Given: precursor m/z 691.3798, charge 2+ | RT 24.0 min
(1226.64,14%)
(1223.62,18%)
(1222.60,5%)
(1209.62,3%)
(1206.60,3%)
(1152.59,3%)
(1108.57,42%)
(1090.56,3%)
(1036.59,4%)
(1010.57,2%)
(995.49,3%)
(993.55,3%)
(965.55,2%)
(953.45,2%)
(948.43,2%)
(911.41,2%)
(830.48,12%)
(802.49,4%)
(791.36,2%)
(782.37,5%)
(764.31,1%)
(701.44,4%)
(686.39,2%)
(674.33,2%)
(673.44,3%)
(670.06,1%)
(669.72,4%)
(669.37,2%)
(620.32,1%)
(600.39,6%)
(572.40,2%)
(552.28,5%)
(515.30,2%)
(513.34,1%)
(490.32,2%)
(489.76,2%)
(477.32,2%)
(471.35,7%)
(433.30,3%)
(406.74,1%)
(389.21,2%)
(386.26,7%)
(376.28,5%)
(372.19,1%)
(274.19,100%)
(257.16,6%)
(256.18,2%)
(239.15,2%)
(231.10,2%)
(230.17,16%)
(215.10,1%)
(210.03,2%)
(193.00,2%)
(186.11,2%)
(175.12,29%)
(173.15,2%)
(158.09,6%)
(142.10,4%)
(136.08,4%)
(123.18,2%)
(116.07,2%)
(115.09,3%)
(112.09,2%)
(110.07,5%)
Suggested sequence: LK[+229.1629]ETEYDVR (almost certain, 99%)
Modified residues: a TMT 6/10/11-plex tag on K2
Chemical formula: C58[13C]4H101N14[15N]O20
Calculated monoisotopic mass: 1380.7452 Da
Cleavages seen: 7 of 8
From protein: Arginase-1 (Arg1, Q61176)
Location: 40-48
Species: Mus musculus
Matched peaks: 112.09: R-17 immonium, 136.08: Y immonium, 158.09: y1-17, 175.12: y1, 215.10: DV internal, 230.17: tag ion, 231.10: ET internal, 256.18: y2-18, 257.16: y2-17, 274.19: y2, 372.19: y3-17, 389.21: y3, 406.74: b5-18(2+), 471.35: b2, 552.28: y4, 572.40: a3, 600.39: b3, 673.44: a4, 701.44: b4, 782.37: y6, 802.49: a5, 830.48: b5, 911.41: y7, 965.55: a6, 993.55: b6, 1090.56: b7-18, 1108.57: b7

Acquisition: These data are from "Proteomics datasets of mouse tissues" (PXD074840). Species: Mus musculus. Protease: trypsin. Setup: Orbitrap Exploris 240, HCD.